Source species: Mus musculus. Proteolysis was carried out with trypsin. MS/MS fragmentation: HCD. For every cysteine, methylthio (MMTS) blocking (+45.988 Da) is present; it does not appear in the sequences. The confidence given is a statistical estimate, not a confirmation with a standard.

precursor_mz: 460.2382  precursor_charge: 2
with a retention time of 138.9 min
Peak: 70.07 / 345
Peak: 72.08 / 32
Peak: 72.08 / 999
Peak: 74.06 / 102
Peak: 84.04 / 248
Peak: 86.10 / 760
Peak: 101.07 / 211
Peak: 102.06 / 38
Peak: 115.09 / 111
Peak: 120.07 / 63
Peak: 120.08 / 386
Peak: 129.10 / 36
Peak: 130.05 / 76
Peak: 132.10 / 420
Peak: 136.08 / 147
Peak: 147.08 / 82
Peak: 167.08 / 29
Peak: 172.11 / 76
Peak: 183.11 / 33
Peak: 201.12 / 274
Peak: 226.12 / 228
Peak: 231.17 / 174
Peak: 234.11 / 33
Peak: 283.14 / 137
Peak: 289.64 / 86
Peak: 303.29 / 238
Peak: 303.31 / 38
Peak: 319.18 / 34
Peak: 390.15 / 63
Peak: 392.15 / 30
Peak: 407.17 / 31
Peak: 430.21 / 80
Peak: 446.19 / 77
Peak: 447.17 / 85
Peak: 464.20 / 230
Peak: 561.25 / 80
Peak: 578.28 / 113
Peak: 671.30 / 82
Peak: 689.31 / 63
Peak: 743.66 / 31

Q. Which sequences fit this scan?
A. QMFGPQVL, probability 0.98

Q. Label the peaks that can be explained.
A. [(132.10, "y1"), (231.17, "y2"), (407.17, "b3"), (464.20, "b4"), (561.25, "b5"), (689.31, "b6"), (390.15, "b3-NH3"), (446.19, "b4-H2O"), (447.17, "b4-NH3"), (671.30, "b6-H2O"), (101.07, "a1"), (226.12, "internal PQ"), (283.14, "internal GPQ"), (430.21, "internal FGPQ"), (70.07, "Imm-P"), (72.08, "Imm-V"), (84.04, "Imm-Q-NH3"), (86.10, "Imm-L/I"), (120.08, "Imm-F")]

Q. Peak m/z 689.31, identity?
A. Identity of m/z 689.31: b6 - the first 6 residues (QMFGPQ), charge 1+.

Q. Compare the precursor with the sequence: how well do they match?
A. The calculated m/z comes out at 460.2389, for an error of -1.6 ppm.

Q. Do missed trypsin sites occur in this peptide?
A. Zero missed sites.